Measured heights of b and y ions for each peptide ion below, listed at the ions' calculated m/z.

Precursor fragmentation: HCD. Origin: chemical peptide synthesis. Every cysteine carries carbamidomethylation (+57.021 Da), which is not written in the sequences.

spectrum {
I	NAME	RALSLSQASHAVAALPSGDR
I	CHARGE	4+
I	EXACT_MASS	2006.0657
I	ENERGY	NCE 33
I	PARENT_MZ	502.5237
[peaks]
> 175.119: 19 [y1+]
> 266.130: 52 [y5++]
> 347.167: 11 [y3+]
> 428.262: 2 [b4+]
> 434.199: 44 [y4+]
> 457.756: 1 [b9++]
> 526.286: 41 [b10++]
> 531.252: 100 [y5+]
> 541.346: 4 [b5+]
> 561.804: 98 [b11++]
> 611.339: 62 [b12++]
> 644.336: 2 [y6+]
> 646.857: 89 [b13++]
> 682.376: 32 [b14++]
> 756.436: 1 [b7+]
> 827.473: 5 [b8+]
> 914.505: 12 [b9+]
> 1051.564: 2 [b10+]
}

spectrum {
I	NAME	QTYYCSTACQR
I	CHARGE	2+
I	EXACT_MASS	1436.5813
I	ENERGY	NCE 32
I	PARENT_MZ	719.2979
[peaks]
> 175.119: 13 [y1+]
> 230.114: 25 [b2+]
> 303.178: 8 [y2+]
> 393.177: 10 [b3+]
> 441.681: 5 [y7++]
> 463.208: 19 [y3+]
> 523.213: 3 [y8++]
> 534.245: 22 [y4+]
> 556.240: 4 [b4+]
> 635.293: 34 [y5+]
> 722.325: 89 [y6+]
> 882.356: 100 [y7+]
> 1045.419: 65 [y8+]
> 1208.482: 51 [y9+]
> 1309.530: 10 [y10+]
}

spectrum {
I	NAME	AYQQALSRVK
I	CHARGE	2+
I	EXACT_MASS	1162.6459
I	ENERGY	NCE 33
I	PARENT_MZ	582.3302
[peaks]
> 147.113: 9 [y1+]
> 235.108: 26 [b2+]
> 246.181: 4 [y2+]
> 301.703: 1 [y5++]
> 337.221: 2 [y6++]
> 363.166: 20 [b3+]
> 401.251: 2 [y7++]
> 402.282: 8 [y3+]
> 459.743: 5 [b8++]
> 465.280: 18 [y8++]
> 489.314: 40 [y4+]
> 491.225: 8 [b4+]
> 546.812: 20 [y9++]
> 562.262: 7 [b5+]
> 602.398: 50 [y5+]
> 673.436: 87 [y6+]
> 801.494: 100 [y7+]
> 918.479: 6 [b8+]
> 929.553: 49 [y8+]
> 1017.548: 3 [b9+]
}

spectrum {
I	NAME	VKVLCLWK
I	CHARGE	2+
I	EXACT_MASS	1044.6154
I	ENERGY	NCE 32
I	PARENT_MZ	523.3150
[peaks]
> 147.113: 11 [y1+]
> 228.171: 23 [b2+]
> 327.239: 11 [b3+]
> 333.192: 17 [y2+]
> 440.323: 1 [b4+]
> 446.276: 8 [y3+]
> 473.781: 41 [y7++]
> 600.354: 1 [b5+]
> 606.307: 17 [y4+]
> 713.438: 3 [b6+]
> 719.391: 41 [y5+]
> 818.459: 100 [y6+]
> 899.517: 2 [b7+]
> 946.554: 9 [y7+]
}

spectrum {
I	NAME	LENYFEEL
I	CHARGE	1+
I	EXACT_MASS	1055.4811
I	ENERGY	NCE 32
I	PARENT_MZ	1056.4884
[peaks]
> 132.102: 7 [y1+]
> 243.134: 87 [b2+]
> 261.145: 3 [y2+]
> 357.177: 100 [b3+]
> 520.240: 21 [b4+]
> 667.309: 6 [b5+]
> 796.351: 3 [b6+]
> 925.394: 1 [b7+]
}